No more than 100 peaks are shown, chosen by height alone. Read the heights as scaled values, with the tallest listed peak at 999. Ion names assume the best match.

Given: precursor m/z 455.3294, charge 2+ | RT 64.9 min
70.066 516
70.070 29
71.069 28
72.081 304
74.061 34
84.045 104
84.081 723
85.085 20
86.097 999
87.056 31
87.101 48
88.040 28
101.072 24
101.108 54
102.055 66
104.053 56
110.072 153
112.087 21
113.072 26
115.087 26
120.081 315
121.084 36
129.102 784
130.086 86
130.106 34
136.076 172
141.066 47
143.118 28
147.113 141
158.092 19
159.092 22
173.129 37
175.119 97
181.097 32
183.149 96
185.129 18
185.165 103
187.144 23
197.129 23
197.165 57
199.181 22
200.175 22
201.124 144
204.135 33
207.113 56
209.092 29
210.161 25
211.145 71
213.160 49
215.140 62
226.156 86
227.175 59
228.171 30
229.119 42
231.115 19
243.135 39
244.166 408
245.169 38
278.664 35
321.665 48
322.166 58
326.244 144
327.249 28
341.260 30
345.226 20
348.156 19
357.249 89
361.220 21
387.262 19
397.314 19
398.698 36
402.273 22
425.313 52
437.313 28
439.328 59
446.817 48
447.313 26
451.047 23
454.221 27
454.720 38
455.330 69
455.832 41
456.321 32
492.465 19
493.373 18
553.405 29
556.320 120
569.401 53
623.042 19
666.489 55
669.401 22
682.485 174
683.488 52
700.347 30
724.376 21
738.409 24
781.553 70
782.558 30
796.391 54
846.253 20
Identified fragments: 147.113 y1 +K, 244.166 y2 +P, 357.249 y3 +L, 569.401 y5 +LV, 682.485 y6 +L, 781.553 y7 +V, 228.171 b2 +KV, 553.405 b5 +LLV, 666.489 b6 +L, 129.102 y1-H2O, 130.086 y1-NH3, 226.156 y2-H2O, 210.161 b2-H2O, 211.145 b2-NH3, 437.313 b4-NH3, 101.108 a1, 200.175 a2, 446.817 precursor-NH3^2, 455.330 precursor^2, 326.244 VLL internal, 425.313 VLLV internal, 439.328 LLVL internal, 70.066 imm P, 72.081 imm V, 84.081 imm K-NH3, 86.097 imm L/I, 71.069 imm P isotope, 85.085 imm K-NH3 isotope, 87.101 imm L/I isotope, 130.106 y1-H2O isotope, 245.169 y2 isotope, 327.249 VLL internal isotope, 455.832 precursor^2 isotope, 683.488 y6 isotope, 782.558 y7 isotope
Possible sequences:
1) KVLLVLPK (firm, 99%)
Calculated monoisotopic mass: 908.6423 Da
Precursor error: +2.2 ppm
Matched intensity: 64%
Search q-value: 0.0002
Species: Homo sapiens
Observed mass: 908.644 Da
Order not fixed by the main ion series: L4-V5

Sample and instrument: The specimen is from Homo sapiens. Recorded for this sample: material: cells; extract: anti-Flag immunoprecipitation. The proteins underwent trypsin digestion. For these measurements the instrument was Q Exactive HF and fragmentation was done by HCD.